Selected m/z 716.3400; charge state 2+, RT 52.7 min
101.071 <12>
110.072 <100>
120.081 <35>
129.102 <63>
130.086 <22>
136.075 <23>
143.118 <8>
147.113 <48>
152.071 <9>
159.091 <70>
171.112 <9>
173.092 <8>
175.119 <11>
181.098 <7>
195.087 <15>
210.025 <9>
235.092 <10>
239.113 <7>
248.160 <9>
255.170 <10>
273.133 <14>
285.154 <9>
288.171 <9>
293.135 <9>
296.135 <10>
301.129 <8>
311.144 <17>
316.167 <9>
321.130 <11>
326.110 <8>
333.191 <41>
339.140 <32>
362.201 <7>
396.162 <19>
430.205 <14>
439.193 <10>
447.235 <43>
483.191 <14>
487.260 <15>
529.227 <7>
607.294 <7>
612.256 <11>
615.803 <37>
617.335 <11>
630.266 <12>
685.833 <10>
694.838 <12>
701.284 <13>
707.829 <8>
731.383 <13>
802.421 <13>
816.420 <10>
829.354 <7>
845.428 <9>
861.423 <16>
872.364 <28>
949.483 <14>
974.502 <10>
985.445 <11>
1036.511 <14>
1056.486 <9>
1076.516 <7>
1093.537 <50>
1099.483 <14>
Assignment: [Carbamyl]-GTHGSFANGINWK
Posterior probability: 0.99
Also possible: n/a
Mods: carbamylation on the N-terminus
Chemical formula: C63H90N20O19
Share of listed intensity explained: 76%
Cleavages seen: 11 of 12
Source protein: Ficolin-2 (FCN2, Q15485)
Organism: Homo sapiens
Order not fixed by the main ion series: G1-T2
Assignments:
y1+ 147.113
y2+ 333.191
y3+ 447.235
y5+ 617.335
y6+ 731.383
y7+ 802.421
y8+ 949.483
y9+ 1036.511
y10+ 1093.537
y11++ 615.803
b3+ 339.140
b4+ 396.162
b5+ 483.191
b6+ 630.266
b9+ 872.364
b10+ 985.445
b11+ 1099.483
y1-H2O+ 129.102
y1-NH3+ 130.086
y2-NH3+ 316.167
y3-NH3+ 430.205
y10-NH3+ 1076.516
y11-NH3++ 607.294
b3-H2O+ 321.130
b6-H2O+ 612.256
a3+ 311.144
precursor-NH3++ 707.829
int(GI-CO) 143.118
int(GI) 171.112
int(HG) 195.087
int(TH) 239.113
int(NW-CO) 273.133
int(NGI) 285.154
int(THG) 296.135
int(NW) 301.129
imm H 110.072
imm F 120.081
imm W 159.091

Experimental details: Species: Homo sapiens. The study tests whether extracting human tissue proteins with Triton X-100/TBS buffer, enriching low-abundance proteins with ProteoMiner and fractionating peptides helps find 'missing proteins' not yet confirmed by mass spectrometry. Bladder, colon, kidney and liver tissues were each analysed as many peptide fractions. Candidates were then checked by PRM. Sample conditions: material: liver tissue; method: LC-MS/MS, Q Exactive HF. The proteins underwent trypsin digestion. Fragment ions were generated by HCD.